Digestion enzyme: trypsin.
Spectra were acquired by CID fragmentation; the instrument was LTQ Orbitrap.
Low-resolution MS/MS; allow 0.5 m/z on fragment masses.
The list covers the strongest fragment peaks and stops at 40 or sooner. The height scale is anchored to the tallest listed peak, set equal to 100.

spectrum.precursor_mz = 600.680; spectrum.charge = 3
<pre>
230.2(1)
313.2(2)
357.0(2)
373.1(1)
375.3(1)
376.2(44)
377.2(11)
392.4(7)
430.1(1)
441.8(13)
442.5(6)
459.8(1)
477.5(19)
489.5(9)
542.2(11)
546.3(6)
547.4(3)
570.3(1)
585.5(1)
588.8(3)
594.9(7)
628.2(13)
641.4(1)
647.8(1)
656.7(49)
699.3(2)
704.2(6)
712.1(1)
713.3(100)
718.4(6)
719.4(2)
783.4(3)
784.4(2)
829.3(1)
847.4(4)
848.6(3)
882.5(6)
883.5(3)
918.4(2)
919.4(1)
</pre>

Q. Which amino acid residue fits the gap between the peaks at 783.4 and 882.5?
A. The gap comes to 99.1. The residue that fits is valine (V), residue mass 99.1.

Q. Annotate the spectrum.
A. {"b14^2": 713.3, "b13^2": 656.7, "y1": 376.2, "b9^2": 477.5, "b12^2": 628.2, "b8^2": 441.8, "y1 iso1": 377.2, "b10^2 or a4": 542.2, "b7^2": 392.4, "y5": 718.4, "b8": 882.5, "y3": 546.3, "y6": 847.4, "b8 iso1": 883.5, "b7": 783.4, "y3 iso1": 547.4, "y7": 918.4, "y5 iso1": 719.4, "b4": 570.3, "y7 iso1": 919.4}

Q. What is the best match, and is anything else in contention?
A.
1. [+229.1629]-SPGVAAAVAEDGGLK[+229.1629] | near certain

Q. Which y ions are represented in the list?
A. y1, y3, y5, y6 and y7.